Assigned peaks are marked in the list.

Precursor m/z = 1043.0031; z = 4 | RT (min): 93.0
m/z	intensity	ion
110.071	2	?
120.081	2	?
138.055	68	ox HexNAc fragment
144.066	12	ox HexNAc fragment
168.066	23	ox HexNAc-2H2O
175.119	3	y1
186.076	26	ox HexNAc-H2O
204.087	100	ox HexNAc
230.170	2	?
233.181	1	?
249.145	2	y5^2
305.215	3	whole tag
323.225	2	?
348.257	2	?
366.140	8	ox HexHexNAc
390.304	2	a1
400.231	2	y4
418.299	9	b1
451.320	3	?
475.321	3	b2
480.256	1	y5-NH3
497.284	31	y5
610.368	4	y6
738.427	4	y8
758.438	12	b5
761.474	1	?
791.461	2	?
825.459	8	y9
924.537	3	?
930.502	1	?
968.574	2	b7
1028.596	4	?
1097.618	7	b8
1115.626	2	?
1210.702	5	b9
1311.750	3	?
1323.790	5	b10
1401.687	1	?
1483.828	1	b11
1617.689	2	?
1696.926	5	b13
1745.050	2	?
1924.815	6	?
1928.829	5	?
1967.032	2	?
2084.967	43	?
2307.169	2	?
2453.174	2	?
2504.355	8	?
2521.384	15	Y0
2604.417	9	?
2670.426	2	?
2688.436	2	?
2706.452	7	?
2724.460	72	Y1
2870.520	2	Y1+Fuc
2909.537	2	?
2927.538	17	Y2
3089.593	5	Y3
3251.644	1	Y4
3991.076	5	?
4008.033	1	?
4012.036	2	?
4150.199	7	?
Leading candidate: (tmtpro)-IGPGEPLELLC(cam)N(HexNAc5Hex3Fuc1)VSGALPPAGR
Confidence in the match: very likely, 90%
Modified residues: a TMTpro tag on the N-terminus, carbamidomethylation on C11 and an N-glycan of composition HexNAc5Hex3Fuc1 on N12; Molecular formula: C169[13C]7H291N33[15N]2O77S; Theoretical neutral mass: 4167.9827 Da; Error: +0.1 ppm; Backbone bonds with an ion: 14 of 21; Species: Rattus norvegicus; Neutral mass: 4167.983 Da; Stretches of unproven order: P3-E5, P6-L7, N12-V13, G15-A16, P19-G21

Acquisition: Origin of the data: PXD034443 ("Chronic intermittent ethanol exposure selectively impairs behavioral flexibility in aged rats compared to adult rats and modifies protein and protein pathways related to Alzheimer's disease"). The sample under study is from Rattus norvegicus. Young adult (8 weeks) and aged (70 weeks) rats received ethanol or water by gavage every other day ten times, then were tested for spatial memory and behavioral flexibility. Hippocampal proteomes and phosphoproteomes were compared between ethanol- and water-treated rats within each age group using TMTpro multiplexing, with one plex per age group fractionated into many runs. The sample: material: hippocampus; time: aged (70 weeks old at start); tmt mix: ethanol gavage and water gavage rats; fraction: 7. Digestion protease: trypsin. Instrument = Q Exactive HF.